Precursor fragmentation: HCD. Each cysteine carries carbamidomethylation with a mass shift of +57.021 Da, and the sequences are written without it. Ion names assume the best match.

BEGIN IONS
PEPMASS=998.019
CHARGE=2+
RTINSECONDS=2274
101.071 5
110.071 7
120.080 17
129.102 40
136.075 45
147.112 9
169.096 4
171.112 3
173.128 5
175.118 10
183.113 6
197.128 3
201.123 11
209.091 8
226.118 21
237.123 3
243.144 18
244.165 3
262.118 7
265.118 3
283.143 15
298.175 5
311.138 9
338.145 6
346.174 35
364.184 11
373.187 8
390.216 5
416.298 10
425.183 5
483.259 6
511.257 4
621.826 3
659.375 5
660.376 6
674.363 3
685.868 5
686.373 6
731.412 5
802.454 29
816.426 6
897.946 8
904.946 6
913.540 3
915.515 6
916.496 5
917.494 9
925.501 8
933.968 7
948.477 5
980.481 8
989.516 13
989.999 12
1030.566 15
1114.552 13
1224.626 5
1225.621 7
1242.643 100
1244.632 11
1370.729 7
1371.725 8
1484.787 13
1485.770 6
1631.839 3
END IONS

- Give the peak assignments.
  120.080 [imm(F)]; 129.102 [y1-H2O]; 136.075 [imm(Y)]; 147.112 [y1]; 173.128 [a2]; 183.113 [b2-H2O]; 201.123 [b2]; 237.123 [TY-CO internal]; 243.144 [NK internal]; 262.118 [FN internal]; 265.118 [TY internal]; 283.143 [YF-CO internal]; 311.138 [YF internal]; 346.174 [b3-H2O]; 364.184 [b3]; 416.298 [y3]; 425.183 [YFN internal]; 483.259 [a4]; 511.257 [b4]; 621.826 [y10 2+]; 685.868 [y11 2+]; 686.373 [y11 2+ isotope]; 731.412 [y5]; 802.454 [y6]; 816.426 [y13 2+]; 897.946 [y14 2+]; 917.494 [y7]; 948.477 [y15 2+]; 989.516 [parent-NH3 2+]; 1030.566 [y8]; 1224.626 [y10-H2O]; 1225.621 [y10-NH3]; 1242.643 [y10]; 1370.729 [y11]; 1371.725 [y11 isotope]; 1484.787 [y12]; 1631.839 [y13]

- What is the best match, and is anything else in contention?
  VTYFNKPDIDAWELRK
Confidence in the match: firm, 99%

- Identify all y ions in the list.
  y1, y3, y5, y6, y7, y8, y10, y11, y12, y13, y14 and y15.

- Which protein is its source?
  Cytochrome c oxidase subunit 5A, mitochondrial (COX5A, P20674), residues 57 to 72.

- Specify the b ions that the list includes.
  b2, b3 and b4.